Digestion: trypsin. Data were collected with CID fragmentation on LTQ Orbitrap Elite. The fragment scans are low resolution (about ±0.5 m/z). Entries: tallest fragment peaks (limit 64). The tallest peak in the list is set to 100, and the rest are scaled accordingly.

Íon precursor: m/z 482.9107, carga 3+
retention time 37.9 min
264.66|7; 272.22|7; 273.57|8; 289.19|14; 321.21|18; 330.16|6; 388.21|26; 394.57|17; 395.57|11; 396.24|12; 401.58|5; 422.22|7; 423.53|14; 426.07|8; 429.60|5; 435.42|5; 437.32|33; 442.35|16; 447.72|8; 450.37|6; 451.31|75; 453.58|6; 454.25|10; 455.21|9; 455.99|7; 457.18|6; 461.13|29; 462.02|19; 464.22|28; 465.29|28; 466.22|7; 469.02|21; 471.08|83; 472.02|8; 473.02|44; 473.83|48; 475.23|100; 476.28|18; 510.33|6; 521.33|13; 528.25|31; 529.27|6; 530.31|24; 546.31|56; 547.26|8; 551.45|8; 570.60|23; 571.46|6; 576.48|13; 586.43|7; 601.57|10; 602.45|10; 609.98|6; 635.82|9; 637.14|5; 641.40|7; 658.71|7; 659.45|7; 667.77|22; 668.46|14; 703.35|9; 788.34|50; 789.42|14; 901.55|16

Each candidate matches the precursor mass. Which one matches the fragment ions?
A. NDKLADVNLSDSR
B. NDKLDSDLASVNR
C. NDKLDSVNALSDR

Option B, NDKLDSDLASVNR.

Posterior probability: 99%
What each peak is: y4 = 475.23; b8++ = 451.31; y5 = 546.31; b7 = 788.34; y5-H2O = 528.25; y3 = 388.21; b10++ = 530.31; y4 isotope = 476.28; y6-H2O++ = 321.21; b7++ = 394.57; b8-H2O++ = 442.35; b8 = 901.55; b7 isotope = 789.42; y2 = 289.19; b10-H2O++ = 521.33; b4-NH3 = 454.25; y5 isotope = 547.26; y2-NH3 = 272.22; y6 = 659.45; y8-H2O++ = 422.22; y6-H2O = 641.40